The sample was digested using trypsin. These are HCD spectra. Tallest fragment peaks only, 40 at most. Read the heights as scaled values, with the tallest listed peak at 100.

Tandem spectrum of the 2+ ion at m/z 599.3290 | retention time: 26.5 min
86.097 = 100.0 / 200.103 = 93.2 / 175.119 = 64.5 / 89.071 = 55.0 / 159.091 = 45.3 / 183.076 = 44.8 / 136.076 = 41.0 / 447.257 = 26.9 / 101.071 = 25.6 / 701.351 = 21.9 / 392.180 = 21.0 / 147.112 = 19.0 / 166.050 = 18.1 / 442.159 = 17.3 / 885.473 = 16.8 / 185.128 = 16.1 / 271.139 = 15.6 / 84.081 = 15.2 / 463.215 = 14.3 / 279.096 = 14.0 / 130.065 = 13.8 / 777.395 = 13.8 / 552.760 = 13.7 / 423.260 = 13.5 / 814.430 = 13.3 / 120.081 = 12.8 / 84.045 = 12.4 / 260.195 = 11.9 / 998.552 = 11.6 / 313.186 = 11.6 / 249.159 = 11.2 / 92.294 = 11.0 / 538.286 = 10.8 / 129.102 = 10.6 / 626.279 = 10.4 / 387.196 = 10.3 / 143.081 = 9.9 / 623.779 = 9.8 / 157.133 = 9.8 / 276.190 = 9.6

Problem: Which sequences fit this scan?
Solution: AQLAIYDYIK
Confidence: confident, 99%
Lower-ranked matches: nothing close

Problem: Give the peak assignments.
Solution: [(84.045, "imm(Q-NH3)"), (84.081, "imm(K-NH3)"), (86.097, "imm(L/I)"), (101.071, "imm(Q)"), (129.102, "y1-H2O"), (136.076, "imm(Y)"), (147.112, "y1"), (157.133, "internal LA-CO"), (183.076, "b2-NH3"), (185.128, "internal LA"), (200.103, "b2"), (260.195, "y2"), (279.096, "internal YD"), (313.186, "b3"), (392.180, "internal IYD"), (423.260, "y3"), (442.159, "internal YDY"), (463.215, "internal AIYD"), (538.286, "y4"), (701.351, "y5"), (814.430, "y6"), (885.473, "y7"), (998.552, "y8")]

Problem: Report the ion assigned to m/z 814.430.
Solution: You are looking at y6 at m/z 814.430, which corresponds to the last 6 residues (IYDYIK), charge 1+.